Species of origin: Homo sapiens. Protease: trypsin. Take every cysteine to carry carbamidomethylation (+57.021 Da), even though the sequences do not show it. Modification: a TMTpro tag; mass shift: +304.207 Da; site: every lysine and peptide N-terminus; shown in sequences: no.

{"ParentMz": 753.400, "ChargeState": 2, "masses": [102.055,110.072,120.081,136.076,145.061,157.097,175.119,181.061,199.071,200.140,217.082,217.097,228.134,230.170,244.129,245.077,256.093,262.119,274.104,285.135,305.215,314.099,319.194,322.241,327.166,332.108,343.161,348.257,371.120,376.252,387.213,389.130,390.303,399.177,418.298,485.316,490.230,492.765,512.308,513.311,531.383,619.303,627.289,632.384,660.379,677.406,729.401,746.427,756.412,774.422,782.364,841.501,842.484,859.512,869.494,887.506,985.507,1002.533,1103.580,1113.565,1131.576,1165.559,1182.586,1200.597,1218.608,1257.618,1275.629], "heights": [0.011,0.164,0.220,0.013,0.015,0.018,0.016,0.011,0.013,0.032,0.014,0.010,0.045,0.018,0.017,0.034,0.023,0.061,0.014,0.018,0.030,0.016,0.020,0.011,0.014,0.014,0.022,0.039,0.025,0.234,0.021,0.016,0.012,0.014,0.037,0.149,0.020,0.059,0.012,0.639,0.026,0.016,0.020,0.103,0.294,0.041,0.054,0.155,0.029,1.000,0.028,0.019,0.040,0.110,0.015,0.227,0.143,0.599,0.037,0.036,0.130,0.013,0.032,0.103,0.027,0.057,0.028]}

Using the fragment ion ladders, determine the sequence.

For precursor m/z 753.400 and charge 2+: neutral mass 1504.785 Da.

Start at 1.007 (a proton) and follow the b series from the N-terminus:
b1 376.252: +375.245 = A with the terminal +304.21
b2 513.311: +137.059 = H
b3 660.379: +147.068 = F
b4 774.422: +114.043 = N
b5 887.506: +113.084 = L/I
b6 1002.533: +115.027 = D
b7 1131.576: +129.043 = E
b8 1218.608: +87.032 = S
b9 1275.629: +57.021 = G
Difference between MH+ less water and the last b ion: 212.15 = a gap consistent with L/I + V

The steps fix AHFNLDESG<212.15>, where a mass stands for residues that they leave open. L is written for L/I.

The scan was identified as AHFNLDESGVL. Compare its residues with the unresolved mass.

VL weighs 212.152, for the gap of 212.15.
Whole peptide: calculated 1504.785 Da, measured 1504.785.

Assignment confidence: high
Matched peaks: imm(E) (102.055) | imm(H) (110.072) | imm(F) (120.081) | internal-SG (145.061) | internal-GV (157.097) | internal-ES-H2O (199.071) | internal-NL-CO (200.140) | internal-ES (217.082) | internal-NL (228.134) | internal-SGV (244.129) | internal-DE (245.077) | internal-ESG-H2O (256.093) | internal-FN (262.119) | internal-ESG (274.104) | internal-HF (285.135) | tag ion (305.215) | internal-DES-H2O (314.099) | internal-DES (332.108) | internal-NLD (343.161) | a_1 (348.257) | b_1 (376.252) | internal-DESG (389.130) | internal-HFN (399.177) | a_2 (485.316) | internal-FNLD (490.230) | b_6-H2O 2+ (492.765) | b_2 (513.311) | a_3 (632.384) | b_3 (660.379) | a_4 (746.427) | b_4-H2O (756.412) | b_4 (774.422) | a_5 (859.512) | b_5-H2O (869.494) | b_5 (887.506) | b_6-NH3 (985.507) | b_6 (1002.533) | a_7 (1103.580) | b_7-H2O (1113.565) | b_7 (1131.576) | b_8-H2O (1200.597) | b_8 (1218.608) | b_9-H2O (1257.618) | b_9 (1275.629)